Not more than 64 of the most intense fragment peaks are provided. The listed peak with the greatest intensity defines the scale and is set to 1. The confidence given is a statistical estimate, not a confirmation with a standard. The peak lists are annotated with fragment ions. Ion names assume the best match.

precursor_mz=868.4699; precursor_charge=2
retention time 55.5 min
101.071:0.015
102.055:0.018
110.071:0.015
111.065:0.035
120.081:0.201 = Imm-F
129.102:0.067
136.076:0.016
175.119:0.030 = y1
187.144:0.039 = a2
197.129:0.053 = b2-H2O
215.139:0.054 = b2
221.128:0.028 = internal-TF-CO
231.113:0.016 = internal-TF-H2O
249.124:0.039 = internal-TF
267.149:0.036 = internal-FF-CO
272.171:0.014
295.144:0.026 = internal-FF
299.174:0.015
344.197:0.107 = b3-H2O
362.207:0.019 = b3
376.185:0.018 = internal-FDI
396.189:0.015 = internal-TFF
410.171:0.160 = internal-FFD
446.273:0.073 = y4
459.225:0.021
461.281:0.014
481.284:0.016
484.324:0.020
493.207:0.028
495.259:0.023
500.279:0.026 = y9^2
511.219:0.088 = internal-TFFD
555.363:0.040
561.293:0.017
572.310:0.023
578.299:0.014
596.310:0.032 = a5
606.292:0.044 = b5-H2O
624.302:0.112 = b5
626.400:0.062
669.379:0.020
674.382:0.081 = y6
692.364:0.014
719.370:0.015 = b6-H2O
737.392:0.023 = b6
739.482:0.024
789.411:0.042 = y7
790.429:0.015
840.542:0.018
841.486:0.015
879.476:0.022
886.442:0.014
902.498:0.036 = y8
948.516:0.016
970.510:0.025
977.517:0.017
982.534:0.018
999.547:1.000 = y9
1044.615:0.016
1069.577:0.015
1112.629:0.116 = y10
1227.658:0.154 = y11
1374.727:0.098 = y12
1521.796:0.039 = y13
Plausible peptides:
- ITFFDIPLDLDSIAR: 99%
PTMs: none
Monoisotopic mass: 1734.9192 Da
Precursor mass error: +3.5 ppm
Bond coverage: 10 of 14
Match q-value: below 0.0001
Protein match: NADH dehydrogenase (Quinone) (Amuc_1612, B2ULY8)
Order not fixed by the main ion series: I1-T2, L10-D11, S12-A14

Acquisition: Sampled organism(s): Akkermansia muciniphila ATCC BAA-835. The sample: strain: MucT (ATCC BAA-835); material: cells; medium: basal medium; treatment: vehicle control; time: 12 h. Digestion: trypsin. Acquired on Orbitrap Exploris 480 with HCD.